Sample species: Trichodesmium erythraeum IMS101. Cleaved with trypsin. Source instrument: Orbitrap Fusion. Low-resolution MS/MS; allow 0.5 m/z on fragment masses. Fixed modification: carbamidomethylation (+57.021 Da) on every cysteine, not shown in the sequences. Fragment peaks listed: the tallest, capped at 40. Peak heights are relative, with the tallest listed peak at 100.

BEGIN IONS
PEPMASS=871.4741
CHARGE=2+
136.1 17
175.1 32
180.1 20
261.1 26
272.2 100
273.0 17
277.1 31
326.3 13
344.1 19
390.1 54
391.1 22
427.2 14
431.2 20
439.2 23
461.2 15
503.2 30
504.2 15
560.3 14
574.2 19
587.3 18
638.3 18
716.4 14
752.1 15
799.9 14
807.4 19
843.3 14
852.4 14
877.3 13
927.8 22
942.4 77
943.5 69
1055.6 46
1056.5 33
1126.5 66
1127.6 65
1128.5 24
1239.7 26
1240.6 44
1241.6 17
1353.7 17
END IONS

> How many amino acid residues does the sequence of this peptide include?
15 residues long.

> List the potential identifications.
#1 IM[+15.9949]ELIALPEEIALDR | 0.99

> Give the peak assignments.
942.4 is y8 | 1126.5 is y10 | 390.1 is b3 | 1055.6 is y9 | 1056.5 is y9 isotope | 175.1 is y1 | 503.2 is b4 | 1239.7 is y11 | 261.1 is b2 | 587.3 is y5 | 716.4 is y6

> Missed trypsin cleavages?
No, none.

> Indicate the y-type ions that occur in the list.
y1, y5, y6, y8, y9, y10 and y11.

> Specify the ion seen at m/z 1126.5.
m/z 1126.5 is y10: the last 10 residues (ALPEEIALDR), charge 1+.